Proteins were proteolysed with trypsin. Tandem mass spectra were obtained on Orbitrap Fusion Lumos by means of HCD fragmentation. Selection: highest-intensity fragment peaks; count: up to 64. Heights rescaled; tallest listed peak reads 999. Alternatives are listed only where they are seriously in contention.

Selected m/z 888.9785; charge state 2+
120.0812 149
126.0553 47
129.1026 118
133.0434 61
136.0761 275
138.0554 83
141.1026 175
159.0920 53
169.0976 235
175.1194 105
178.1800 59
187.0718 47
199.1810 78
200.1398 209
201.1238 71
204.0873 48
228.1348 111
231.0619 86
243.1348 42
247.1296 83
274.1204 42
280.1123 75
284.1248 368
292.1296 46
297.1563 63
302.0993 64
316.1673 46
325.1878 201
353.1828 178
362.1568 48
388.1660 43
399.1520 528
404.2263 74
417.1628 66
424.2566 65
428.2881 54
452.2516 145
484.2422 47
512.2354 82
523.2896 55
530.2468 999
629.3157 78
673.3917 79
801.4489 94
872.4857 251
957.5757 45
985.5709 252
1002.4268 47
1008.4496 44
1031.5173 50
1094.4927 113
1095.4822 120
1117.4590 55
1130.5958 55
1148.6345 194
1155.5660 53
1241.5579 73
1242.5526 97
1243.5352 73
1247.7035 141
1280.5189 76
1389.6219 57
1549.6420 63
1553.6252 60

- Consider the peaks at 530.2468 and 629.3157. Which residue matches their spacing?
  Taking the difference yields 99.0689, in agreement with valine (V), residue mass 99.0684.

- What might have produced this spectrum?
  KGSITSVQAIYVPADDL
Confidence: 0.99

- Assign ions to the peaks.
  136.0761 Imm-Y; 169.0976 b2-17; 247.1296 y2; 284.1248 internal-PAD; 302.0993 internal-ADD; 362.1568 y3; 399.1520 internal-PADD; 512.2354 y5-18; 530.2468 y5; 629.3157 y6; 673.3917 b7; 801.4489 b8; 872.4857 b9; 957.5757 a10; 985.5709 b10; 1148.6345 b11; 1247.7035 b12

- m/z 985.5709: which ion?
  The peak at m/z 985.5709 is b10: the first 10 residues (KGSITSVQAI), charge 1+.

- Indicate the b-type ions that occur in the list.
  b7, b8, b9, b10, b11 and b12.

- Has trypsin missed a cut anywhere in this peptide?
  No cut occurred after K1, so the count is 1.